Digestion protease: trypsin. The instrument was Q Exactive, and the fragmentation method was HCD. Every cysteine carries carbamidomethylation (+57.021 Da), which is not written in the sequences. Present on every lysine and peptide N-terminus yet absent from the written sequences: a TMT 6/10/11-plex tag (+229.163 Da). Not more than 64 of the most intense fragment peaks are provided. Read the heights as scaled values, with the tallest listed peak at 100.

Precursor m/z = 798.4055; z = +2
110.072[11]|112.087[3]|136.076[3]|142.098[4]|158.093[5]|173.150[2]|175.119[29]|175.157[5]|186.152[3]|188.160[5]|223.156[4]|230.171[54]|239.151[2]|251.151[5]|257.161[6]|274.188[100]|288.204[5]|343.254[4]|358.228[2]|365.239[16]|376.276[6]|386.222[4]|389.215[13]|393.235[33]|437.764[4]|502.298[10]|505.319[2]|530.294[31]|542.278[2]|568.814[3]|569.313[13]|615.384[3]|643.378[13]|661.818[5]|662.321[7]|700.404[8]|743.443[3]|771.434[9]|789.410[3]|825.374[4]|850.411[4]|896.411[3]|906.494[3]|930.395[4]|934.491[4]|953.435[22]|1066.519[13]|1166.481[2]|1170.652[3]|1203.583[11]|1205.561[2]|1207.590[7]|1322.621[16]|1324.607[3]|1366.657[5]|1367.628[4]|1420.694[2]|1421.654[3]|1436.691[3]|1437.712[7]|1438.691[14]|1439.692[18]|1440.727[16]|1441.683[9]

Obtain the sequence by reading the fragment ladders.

The precursor sits at m/z 798.4055 with charge 2+, so the neutral mass is 1594.796 Da.

The y ladder begins at 19.018 (water plus a proton) and is read from the C-terminus:
y1 175.119: +156.101 = R
y2 274.188: +99.069 = V
y3 389.215: +115.027 = D
y? 662.321: +273.106 = a mass that would fit C(+57.02) + L/I, or S + W
y? 825.374: +163.053 = Y
y? 896.411: +71.037 = A
y? 953.435: +57.024 = G
y? 1066.519: +113.084 = L/I
y? 1203.583: +137.064 = H
MH+ exceeds the last y ion by 392.22, corresponding to Y with the terminal +229.16

Reading from the N-terminal end, the b series starts at a proton (1.007):
b1 393.235: +392.228 = Y with the terminal +229.16
b2 530.294: +137.059 = H
b3 643.378: +113.084 = L/I
b4 700.404: +57.026 = G
b5 771.434: +71.030 = A
b6 934.491: +163.057 = Y
b? 1207.590: +273.099 = a mass that would fit C(+57.02) + L/I, or S + W
b? 1322.621: +115.031 = D
Beyond the last b ion, up to the whole peptide (MH+, less water): 255.17 = a mass that would fit R + V

Together the steps give YHLGAY<gap 273.099>DVR, with each open stretch written as its mass. Any L could be I.

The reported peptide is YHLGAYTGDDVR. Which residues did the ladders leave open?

- TGD: calculated 273.096, observed 273.099
The peptide's calculated mass is 1594.794 Da.

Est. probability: 0.99
Identified fragments:
| m/z | ion |
|---|---|
| 175.119 | y(1) |
| 274.188 | y(2) |
| 389.215 | y(3) |
| 662.321 | y(6) |
| 825.374 | y(7) |
| 896.411 | y(8) |
| 953.435 | y(9) |
| 1066.519 | y(10) |
| 1203.583 | y(11) |
| 393.235 | b(1) |
| 530.294 | b(2) |
| 643.378 | b(3) |
| 700.404 | b(4) |
| 771.434 | b(5) |
| 934.491 | b(6) |
| 1207.590 | b(9) |
| 1322.621 | b(10) |
| 661.818 | b(10)²⁺ |
| 158.093 | y(1)-NH3 |
| 257.161 | y(2)-NH3 |
| 365.239 | a(1) |
| 502.298 | a(2) |
| 615.384 | a(3) |
| 743.443 | a(5) |
| 789.410 | prec-H2O²⁺ |
| 223.156 | internal-HL-CO |
| 251.151 | internal-HL |
| 110.072 | imm H |
| 112.087 | imm R-NH3 |
| 136.076 | imm Y |
| 230.171 | intact tag |